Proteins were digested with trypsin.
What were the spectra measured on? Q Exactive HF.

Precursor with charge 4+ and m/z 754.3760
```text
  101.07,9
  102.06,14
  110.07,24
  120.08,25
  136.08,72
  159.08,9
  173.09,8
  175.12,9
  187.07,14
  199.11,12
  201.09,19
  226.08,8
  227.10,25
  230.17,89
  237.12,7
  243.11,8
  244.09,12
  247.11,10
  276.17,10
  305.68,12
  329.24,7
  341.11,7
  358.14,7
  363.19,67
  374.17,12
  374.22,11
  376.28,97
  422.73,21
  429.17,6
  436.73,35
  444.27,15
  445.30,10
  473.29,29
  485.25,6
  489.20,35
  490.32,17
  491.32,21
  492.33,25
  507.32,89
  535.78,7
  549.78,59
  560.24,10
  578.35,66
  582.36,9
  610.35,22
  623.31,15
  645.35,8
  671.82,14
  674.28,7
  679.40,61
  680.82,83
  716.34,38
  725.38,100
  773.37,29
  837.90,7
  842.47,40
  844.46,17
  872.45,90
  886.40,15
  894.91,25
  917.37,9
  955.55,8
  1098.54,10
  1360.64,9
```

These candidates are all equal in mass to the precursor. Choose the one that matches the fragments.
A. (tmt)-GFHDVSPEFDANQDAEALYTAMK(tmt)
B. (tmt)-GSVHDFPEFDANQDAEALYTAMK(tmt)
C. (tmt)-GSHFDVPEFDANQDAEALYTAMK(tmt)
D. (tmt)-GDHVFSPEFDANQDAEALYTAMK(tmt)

B: (tmt)-GSVHDFPEFDANQDAEALYTAMK(tmt). Matched b and y ion counts: 17 for A, 23 for B, 18 for C and 17 for D.

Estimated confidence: 99%
Peak identities: immonium Q = 101.07 | immonium E = 102.06 | immonium H = 110.07 | immonium F = 120.08 | immonium Y = 136.08 | DA-28 internal = 159.08 | TA internal = 173.09 | DA internal = 187.07 | PE-28 internal = 199.11 | AE internal = 201.09 | PE internal = 227.10 | tag ion = 230.17 | NQ internal = 243.11 | QD internal = 244.09 | b4(2+) = 305.68 | NQD internal = 358.14 | b5(2+) = 363.19 | FPE internal = 374.17 | b2 = 374.22 | y1 = 376.28 | DANQ internal = 429.17 | b6(2+) = 436.73 | a3 = 445.30 | b3 = 473.29 | b7(2+) = 485.25 | DFPE internal = 489.20 | y2 = 507.32 | b8(2+) = 549.78 | PEFDA internal = 560.24 | y3 = 578.35 | a4 = 582.36 | b4 = 610.35 | b9(2+) = 623.31 | b10-18(2+) = 671.82 | PEFDAN internal = 674.28 | y4 = 679.40 | b10(2+) = 680.82 | b11(2+) = 716.34 | b5 = 725.38 | b12(2+) = 773.37 | y5 = 842.47 | a6 = 844.46 | b6 = 872.45 | b14-17(2+) = 886.40 | b14(2+) = 894.91 | y6 = 955.55 | b8 = 1098.54 | b10 = 1360.64